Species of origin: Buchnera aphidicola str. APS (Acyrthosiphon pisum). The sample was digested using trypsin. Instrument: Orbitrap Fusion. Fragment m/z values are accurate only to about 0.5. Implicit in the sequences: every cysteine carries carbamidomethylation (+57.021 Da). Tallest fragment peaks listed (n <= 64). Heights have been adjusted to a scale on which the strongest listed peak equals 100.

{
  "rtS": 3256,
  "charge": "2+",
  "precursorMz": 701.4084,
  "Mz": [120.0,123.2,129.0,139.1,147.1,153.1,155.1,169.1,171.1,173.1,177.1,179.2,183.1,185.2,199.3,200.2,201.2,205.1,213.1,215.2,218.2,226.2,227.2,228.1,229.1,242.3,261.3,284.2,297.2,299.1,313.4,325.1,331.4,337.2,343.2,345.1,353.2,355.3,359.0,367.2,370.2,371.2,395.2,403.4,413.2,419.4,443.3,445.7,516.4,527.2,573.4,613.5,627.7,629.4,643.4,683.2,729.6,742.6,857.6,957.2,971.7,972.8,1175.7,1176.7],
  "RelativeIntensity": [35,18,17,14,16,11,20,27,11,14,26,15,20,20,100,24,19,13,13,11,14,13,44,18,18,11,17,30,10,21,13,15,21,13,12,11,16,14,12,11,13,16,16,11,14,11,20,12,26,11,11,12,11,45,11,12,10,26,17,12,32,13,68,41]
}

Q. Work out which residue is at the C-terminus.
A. Lysine, i.e. K.

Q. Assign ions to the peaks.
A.
- 147.1: y1 +K
- 218.2: y2 +A
- 331.4: y3 +L
- 516.4: y5 +AN
- 629.4: y6 +L
- 742.6: y7 +L
- 857.6: y8 +D
- 971.7: y9 +N
- 1175.7: y11 +GF
- 227.2: b2 +IL
- 284.2: b3 +G
- 413.2: b4-H2O
- 643.4: b6-NH3
- 199.3: a2
- 403.4: a4
- 120.0: immonium F
- 972.8: y9 M+1
- 1176.7: y11 M+1

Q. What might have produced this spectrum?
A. ILGFNDLLANLAK
Assignment confidence: confident, 99%